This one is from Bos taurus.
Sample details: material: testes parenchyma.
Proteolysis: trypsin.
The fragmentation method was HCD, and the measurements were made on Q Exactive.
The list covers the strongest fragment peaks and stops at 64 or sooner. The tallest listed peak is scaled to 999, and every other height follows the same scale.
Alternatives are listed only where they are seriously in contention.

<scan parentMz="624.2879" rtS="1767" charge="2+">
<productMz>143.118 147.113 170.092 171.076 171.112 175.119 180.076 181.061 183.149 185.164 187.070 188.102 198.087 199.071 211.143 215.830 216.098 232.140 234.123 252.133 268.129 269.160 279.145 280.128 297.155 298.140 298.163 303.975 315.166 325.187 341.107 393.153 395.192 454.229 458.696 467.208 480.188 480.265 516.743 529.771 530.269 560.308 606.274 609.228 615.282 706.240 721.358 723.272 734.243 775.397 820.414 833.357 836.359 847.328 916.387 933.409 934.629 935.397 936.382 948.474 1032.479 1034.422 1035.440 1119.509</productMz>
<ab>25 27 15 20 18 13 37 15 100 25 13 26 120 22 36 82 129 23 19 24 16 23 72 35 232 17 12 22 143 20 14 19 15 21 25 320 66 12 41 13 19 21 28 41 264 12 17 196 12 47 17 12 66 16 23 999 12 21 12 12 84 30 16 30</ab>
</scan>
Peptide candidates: unknown
Measured neutral mass: 1246.561 Da